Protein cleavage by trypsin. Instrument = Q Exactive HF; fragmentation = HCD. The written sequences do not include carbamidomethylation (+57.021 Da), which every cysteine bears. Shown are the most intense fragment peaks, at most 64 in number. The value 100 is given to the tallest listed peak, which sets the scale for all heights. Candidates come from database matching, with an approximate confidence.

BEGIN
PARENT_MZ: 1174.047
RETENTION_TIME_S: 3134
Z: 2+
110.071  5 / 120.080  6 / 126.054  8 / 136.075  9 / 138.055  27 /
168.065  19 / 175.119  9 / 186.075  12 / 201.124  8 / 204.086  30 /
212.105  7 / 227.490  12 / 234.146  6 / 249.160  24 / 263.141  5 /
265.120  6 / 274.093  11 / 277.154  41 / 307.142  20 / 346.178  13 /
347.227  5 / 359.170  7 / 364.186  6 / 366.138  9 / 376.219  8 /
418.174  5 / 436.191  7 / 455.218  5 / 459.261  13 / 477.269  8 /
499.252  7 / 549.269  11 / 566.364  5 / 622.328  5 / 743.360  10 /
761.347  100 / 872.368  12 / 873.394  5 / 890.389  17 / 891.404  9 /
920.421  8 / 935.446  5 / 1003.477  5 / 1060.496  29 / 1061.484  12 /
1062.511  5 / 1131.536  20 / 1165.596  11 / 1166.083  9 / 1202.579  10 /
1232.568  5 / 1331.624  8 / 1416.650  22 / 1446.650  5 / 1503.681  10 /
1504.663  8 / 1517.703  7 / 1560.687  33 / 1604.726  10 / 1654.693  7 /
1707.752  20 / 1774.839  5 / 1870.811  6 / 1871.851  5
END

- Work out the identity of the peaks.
  307.14 y2 +CK | 436.19 y3 +E | 549.27 y4 +L | 761.35 y6 +PD | 890.39 y7 +E | 1003.48 y8 +L | 1060.50 y9 +G | 1131.54 y10 +A | 1202.58 y11 +A | 1331.62 y12 +E | 1446.65 y13 +D | 1503.68 y14 +G | 1560.69 y15 +G | 1707.75 y16 +F | 1870.81 y17 +Y | 277.15 b2 +LY | 376.22 b3 +V | 477.27 b4 +T | 418.17 y3-H2O | 872.37 y7-H2O | 459.26 b4-H2O | 622.33 b5-H2O | 249.16 a2 | 201.12 int. VT | 263.14 int. YV | 265.12 int. TY | 346.18 int. YVT-H2O | 364.19 int. YVT | 120.08 imm F | 136.08 imm Y

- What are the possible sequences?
  1) LYVTYFGGDEAAGLEPDLECK | very high